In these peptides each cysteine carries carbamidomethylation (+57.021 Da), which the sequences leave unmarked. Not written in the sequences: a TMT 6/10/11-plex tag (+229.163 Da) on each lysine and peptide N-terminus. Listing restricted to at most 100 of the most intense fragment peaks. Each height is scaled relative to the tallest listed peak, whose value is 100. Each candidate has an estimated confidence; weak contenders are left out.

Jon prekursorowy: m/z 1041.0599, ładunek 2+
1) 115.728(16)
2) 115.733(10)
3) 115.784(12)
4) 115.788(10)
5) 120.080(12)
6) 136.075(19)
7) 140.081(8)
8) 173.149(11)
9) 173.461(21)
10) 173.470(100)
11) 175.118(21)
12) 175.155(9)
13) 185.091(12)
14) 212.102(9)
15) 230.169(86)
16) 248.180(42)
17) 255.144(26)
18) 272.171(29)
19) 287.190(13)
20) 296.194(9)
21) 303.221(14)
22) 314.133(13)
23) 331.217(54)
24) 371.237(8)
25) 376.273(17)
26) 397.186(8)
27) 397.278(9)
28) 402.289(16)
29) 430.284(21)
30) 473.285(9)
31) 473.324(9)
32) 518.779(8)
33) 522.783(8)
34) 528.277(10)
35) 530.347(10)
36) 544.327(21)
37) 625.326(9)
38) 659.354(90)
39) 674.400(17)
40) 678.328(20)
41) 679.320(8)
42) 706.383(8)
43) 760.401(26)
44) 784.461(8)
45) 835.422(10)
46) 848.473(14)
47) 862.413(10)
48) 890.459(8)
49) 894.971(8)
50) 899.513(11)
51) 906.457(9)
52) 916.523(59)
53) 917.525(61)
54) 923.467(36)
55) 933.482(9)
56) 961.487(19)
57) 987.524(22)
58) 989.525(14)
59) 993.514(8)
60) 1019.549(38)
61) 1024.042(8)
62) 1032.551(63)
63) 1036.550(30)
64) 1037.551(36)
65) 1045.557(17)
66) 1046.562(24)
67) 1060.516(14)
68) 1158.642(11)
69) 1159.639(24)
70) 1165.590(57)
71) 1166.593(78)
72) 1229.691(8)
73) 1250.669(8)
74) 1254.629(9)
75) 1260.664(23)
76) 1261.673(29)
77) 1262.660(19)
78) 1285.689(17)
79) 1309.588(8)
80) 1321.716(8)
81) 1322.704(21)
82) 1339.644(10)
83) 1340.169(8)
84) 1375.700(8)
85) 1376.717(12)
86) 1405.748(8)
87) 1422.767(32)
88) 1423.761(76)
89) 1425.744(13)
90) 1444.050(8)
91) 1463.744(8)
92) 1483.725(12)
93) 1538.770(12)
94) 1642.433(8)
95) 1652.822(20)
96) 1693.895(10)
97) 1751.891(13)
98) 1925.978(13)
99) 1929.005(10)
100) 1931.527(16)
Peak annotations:
175.118,y1+ +R
272.171,y2+ +P
371.237,y3+ +V
706.383,y6+ +SFT
916.523,y8+ +PI
1045.557,y9+ +E
1158.642,y10+ +I
1321.716,y11+ +Y
1422.767,y12+ +T
331.217,b1+ +T
430.284,b2+ +V
544.327,b3+ +N
659.354,b4+ +D
760.401,b5+ +T
923.467,b6+ +Y
1036.550,b7+ +I
1165.590,b8+ +E
1262.660,b9+ +P
255.144,y2-NH3+
899.513,y8-NH3+
1405.748,y12-NH3+
303.221,a1+
402.289,a2+
1032.551,precursor-NH3++
120.080,imm. F
136.075,imm. Y
230.169,intact tag
917.525,y8+ isotope
1037.551,b7+ isotope
1166.593,b8+ isotope
Candidate: TVNDTYIEPISFTVPR
Est. probability: 99%
Modifications: only the fixed ones; Intensity explained: 48%; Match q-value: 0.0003; Precursor neutral mass: 2080.105 Da

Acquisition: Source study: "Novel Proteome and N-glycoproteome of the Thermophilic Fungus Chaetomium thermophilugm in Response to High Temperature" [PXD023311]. Sample origin: Thermochaetoides thermophila. Enzyme used for proteolysis: trypsin. Acquisition: HCD on Q Exactive Plus.